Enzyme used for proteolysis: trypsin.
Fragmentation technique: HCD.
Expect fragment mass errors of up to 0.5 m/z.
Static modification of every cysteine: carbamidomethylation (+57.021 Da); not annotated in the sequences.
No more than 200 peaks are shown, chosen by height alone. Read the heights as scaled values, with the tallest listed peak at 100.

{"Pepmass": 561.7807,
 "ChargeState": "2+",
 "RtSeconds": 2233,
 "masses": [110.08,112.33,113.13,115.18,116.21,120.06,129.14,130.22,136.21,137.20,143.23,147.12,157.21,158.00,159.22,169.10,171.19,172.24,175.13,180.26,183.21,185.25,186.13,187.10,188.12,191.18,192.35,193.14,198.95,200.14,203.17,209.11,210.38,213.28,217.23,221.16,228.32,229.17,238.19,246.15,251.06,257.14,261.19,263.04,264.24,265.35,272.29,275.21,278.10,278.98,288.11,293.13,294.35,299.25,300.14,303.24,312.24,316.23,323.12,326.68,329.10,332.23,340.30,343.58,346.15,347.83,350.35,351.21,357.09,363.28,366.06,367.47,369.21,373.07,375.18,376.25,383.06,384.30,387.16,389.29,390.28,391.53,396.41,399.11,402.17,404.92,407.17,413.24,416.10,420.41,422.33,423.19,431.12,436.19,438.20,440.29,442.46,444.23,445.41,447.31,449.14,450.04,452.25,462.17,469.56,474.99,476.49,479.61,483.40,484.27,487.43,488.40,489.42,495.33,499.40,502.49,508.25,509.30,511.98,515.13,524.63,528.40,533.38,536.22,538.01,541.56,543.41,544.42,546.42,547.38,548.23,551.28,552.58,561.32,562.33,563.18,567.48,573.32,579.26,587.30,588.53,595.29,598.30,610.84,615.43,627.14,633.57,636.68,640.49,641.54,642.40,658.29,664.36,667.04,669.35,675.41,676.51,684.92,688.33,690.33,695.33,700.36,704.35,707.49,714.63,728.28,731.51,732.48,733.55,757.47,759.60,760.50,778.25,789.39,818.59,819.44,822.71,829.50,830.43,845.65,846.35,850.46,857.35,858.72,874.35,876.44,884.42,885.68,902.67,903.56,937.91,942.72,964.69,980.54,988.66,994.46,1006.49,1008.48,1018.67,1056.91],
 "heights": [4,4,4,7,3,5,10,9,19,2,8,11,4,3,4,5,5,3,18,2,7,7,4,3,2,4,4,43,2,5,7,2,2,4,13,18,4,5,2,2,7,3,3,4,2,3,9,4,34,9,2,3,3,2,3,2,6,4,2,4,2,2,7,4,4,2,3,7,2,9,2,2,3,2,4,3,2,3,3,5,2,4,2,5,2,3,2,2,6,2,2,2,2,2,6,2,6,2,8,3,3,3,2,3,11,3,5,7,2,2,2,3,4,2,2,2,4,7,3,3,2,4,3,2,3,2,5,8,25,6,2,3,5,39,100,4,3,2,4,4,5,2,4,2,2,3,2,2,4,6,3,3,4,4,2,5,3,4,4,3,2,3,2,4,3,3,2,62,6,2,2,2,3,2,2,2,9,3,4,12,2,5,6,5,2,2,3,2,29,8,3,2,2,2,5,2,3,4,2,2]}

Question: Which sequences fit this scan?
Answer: GYGLGETAQAR (almost certain)

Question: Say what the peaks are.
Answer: 175.13 y_1, 445.41 y_4, 546.42 y_5, 675.41 y_6, 732.48 y_7, 845.65 y_8, 902.67 y_9, 221.16 b_2, 278.10 b_3, 229.17 y_2-NH3, 203.17 b_2-H2O, 193.14 a_2, 363.28 a_4, 136.21 Imm-Y, 547.38 y_5 isotope, 733.55 y_7 isotope, 903.56 y_9 isotope

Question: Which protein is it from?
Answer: Pyruvate dehydrogenase E1 component (DR_0257, Q9RXQ2), residues 432 to 442.

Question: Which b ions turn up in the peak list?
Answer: b2 and b3.

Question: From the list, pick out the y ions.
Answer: y1, y4, y5, y6, y7, y8 and y9.

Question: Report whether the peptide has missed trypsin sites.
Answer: No missed sites.